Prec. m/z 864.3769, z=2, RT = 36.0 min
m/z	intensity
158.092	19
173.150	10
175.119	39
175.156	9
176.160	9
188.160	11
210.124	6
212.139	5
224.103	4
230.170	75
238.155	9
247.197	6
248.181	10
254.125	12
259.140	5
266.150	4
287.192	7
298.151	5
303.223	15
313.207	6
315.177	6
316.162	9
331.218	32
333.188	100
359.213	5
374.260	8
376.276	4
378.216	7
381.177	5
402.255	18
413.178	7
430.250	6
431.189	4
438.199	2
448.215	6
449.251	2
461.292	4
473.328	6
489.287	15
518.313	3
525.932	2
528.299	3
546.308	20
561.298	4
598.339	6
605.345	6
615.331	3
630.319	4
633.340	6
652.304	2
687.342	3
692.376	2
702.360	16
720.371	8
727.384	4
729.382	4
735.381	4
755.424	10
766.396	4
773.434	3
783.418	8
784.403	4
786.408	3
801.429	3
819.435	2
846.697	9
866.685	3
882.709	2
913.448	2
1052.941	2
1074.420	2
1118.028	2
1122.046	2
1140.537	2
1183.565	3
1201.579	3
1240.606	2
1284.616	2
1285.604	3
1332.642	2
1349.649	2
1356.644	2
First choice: [+229.1629]-TASGSSVT[+79.9663]S[+79.9663]LDGTR, 0.95
Molecular formula: C60[13C]4H113N18[15N]O32P2 | Precursor error: +0.8 ppm | Intensity explained: 63% | Bond coverage: 11 of 13 | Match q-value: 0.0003 | Taxon: Homo sapiens | Measured neutral mass: 1726.739 Da | Order not shown by the fragments: T8-S9, G12-T13
Assignments:
ion	m/z
y1+	175.119
y3+	333.188
y4+	448.215
y5+	561.298
b1+	331.218
b2+	402.255
b3+	489.287
b4+	546.308
b5+	633.340
b6+	720.371
b7+	819.435
y1-NH3+	158.092
y2-NH3+	259.140
y3-H2O+	315.177
y3-NH3+	316.162
y4-NH3+	431.189
y6-H3PO4+	630.319
b4-H2O+	528.299
b5-H2O+	615.331
b6-H2O+	702.360
b7-H2O+	801.429
a1+	303.223
a2+	374.260
a3+	461.292
a4+	518.313
a5+	605.345
a6+	692.376
intact tag	230.170

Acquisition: Taxon: Homo sapiens. The protein sample was treated with trypsin for digestion. The instrument was Orbitrap Fusion Lumos, and the fragmentation method was HCD.